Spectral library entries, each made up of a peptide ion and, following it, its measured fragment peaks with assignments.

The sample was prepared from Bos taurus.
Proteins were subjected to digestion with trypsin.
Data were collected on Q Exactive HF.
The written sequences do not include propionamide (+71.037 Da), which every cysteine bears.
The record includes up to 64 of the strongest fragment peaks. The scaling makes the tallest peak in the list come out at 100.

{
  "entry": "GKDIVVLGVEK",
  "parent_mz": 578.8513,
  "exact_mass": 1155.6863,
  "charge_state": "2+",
  "masses": [84.081, 86.097, 95.522, 124.011, 129.102, 130.086, 147.113, 157.096, 167.188, 169.097, 183.149, 185.090, 186.123, 211.605, 244.128, 258.147, 276.155, 301.150, 303.556, 414.232, 432.245, 470.487, 485.306, 545.334, 644.391, 743.463, 830.165, 856.540, 971.576],
  "heights": [25, 53, 11, 12, 100, 16, 13, 12, 11, 13, 13, 13, 56, 11, 13, 15, 24, 38, 13, 16, 14, 16, 13, 22, 36, 52, 14, 14, 50],
  "ann": ["K-NH3 immonium", "L/I immonium", "", "", "y1-H2O", "y1-NH3", "y1", "internal-GV", "", "b2-NH3", "", "", "b2", "", "internal-KD", "y2-H2O", "y2", "b3", "", "b4", "y4", "", "", "y5", "y6", "y7", "", "y8", "y9"]
}
Probability correct: 0.99